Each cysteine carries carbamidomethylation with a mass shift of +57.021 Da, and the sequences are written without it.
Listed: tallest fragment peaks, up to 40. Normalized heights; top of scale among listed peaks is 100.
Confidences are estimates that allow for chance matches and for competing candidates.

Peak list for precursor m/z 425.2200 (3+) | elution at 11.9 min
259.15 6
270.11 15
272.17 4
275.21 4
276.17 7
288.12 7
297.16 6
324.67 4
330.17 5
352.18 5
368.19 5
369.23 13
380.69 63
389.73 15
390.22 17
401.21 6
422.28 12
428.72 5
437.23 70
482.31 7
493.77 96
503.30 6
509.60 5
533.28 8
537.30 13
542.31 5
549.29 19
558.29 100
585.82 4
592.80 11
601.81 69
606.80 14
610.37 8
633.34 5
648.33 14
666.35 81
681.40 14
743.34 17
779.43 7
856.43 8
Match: ASELLGGERGER
ID confidence: 0.99
Mods: none
Precursor mass error: -3.2 ppm
Bonds covered: 7 of 11
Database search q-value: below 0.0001
Source protein: Fumarate hydratase class II (fumC, P95331)
Measured neutral mass: 1272.638 Da
Stretches of unproven order: G7-E8, R9-R12
Assigned peaks: y4++ = 259.15, b3-H2O = 270.11, b3 = 288.12, internal SEL = 330.17, y6++ = 352.18, y7++ = 380.69, y8-NH3++ = 428.72, y8++ = 437.23, y9++ = 493.77, y10-H2O++ = 549.29, y10++ = 558.29, y11-H2O++ = 592.80, y11++ = 601.81, y7-NH3 = 743.34, y8-NH3 = 856.43
Probable co-eluting peptide: APAQIPPR/2 at m/z 425.25, with y2 = 272.17, b4 = 368.19, y3 = 369.23, y4 = 482.31, y6 = 681.40

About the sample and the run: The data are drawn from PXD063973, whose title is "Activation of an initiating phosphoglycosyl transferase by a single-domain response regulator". The sample is from Myxococcus xanthus DK 1622. Experimental condition: strain: DK1622 background; material: cells. Peptides were generated by digestion with trypsin. For these measurements the instrument was Orbitrap Exploris 480 and fragmentation was done by HCD.